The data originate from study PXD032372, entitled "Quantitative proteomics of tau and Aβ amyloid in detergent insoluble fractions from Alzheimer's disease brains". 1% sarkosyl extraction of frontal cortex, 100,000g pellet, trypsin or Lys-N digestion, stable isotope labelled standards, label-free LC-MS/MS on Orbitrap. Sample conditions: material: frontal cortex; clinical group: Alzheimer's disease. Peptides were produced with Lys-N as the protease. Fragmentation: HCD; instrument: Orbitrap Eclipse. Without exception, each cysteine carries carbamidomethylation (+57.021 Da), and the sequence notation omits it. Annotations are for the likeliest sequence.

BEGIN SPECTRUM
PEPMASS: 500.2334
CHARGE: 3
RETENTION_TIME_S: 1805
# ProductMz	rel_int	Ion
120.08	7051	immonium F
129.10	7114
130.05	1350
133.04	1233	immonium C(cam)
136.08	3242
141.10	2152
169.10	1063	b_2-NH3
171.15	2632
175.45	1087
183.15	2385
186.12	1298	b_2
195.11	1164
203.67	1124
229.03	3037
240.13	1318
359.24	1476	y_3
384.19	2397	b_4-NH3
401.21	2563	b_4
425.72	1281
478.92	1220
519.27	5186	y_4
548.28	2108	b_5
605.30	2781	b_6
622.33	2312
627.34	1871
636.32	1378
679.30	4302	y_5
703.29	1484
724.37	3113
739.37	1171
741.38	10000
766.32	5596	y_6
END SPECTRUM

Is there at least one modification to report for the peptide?
Negative.

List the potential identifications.
KGSQFGQSCCLRA (firm)

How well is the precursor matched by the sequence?
That is an error of -2.2 ppm, since the calculated m/z is 500.2345.

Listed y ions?
y3, y4, y5 and y6.

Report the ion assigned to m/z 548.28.
The annotation at m/z 548.28 is b_5, which stands for the first 5 residues (KGSQF), charge 1+.

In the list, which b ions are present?
b2, b4, b5 and b6.